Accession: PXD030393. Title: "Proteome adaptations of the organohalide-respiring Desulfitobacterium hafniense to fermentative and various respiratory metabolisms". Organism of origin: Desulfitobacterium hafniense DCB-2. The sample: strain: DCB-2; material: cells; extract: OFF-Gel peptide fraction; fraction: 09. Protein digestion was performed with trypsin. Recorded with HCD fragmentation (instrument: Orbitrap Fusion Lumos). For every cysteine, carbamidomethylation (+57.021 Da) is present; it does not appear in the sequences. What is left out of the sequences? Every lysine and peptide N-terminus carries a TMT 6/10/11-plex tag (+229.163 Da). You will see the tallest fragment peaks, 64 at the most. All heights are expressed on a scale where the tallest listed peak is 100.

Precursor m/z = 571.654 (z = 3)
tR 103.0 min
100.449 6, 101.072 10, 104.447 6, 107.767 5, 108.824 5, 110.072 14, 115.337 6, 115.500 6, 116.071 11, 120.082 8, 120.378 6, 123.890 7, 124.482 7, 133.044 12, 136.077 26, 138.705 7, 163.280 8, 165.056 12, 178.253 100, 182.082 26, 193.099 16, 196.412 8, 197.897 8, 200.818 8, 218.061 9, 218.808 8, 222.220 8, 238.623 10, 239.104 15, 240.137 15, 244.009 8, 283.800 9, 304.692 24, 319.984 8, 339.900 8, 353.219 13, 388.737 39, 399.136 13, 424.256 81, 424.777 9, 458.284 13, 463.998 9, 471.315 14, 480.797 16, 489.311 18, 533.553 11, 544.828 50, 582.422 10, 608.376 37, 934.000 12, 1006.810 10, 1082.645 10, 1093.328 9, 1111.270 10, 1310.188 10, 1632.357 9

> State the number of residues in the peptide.
The peptide is 13 residues long.

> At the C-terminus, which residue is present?
Tyrosine (Y)

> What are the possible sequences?
QIHPAALQILCGY - very high

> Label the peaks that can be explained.
101.072 -> immonium Q; 110.072 -> immonium H; 133.044 -> immonium C(cam); 136.077 -> immonium Y; 182.082 -> y1; 218.061 -> internal CG; 239.104 -> y2; 240.137 -> internal PAA; 304.692 -> b3^2; 353.219 -> b4^2; 388.737 -> b5^2; 399.136 -> y3; 424.256 -> b6^2; 471.315 -> b2; 480.797 -> b7^2; 544.828 -> b8^2; 608.376 -> b3

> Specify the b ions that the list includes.
b2, b3, b4, b5, b6, b7 and b8.

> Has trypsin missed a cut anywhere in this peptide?
The peptide contains none.

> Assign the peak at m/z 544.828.
The peak at m/z 544.828 is b8^2: the first 8 residues (QIHPAALQ), charge 2+.